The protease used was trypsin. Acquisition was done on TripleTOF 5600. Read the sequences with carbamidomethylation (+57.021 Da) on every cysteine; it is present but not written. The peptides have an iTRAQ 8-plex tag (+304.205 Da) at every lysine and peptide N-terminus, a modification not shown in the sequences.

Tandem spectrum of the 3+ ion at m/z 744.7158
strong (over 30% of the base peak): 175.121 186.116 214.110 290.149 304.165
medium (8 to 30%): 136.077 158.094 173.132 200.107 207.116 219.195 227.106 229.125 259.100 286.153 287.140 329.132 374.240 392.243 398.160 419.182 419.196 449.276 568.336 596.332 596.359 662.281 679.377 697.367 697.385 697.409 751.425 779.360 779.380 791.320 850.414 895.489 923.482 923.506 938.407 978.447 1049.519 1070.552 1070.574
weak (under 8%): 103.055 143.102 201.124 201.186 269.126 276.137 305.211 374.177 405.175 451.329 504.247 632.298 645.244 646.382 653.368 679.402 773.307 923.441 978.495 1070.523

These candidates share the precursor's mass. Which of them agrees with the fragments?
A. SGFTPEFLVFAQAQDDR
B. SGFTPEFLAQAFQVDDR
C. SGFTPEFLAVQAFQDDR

B
Matched b and y ions: 9 for A, 14 for B and 10 for C.

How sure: 0.99
Marked peaks: 175.121 (y1+); 290.149 (y2+); 923.482 (b6+); 697.385 (b4+); 850.414 (y7+); 1070.552 (b7+); 1049.519 (y9+); 596.332 (b3+); 779.360 (y6+); 392.243 (b1+); 679.377 (b4-H2O+); 158.094 (y1-NH3+); 978.447 (y8+); 568.336 (a3+); 895.489 (a6+); 305.211 (tag ion); 405.175 (y3+); 504.247 (y4+); 632.298 (y5+)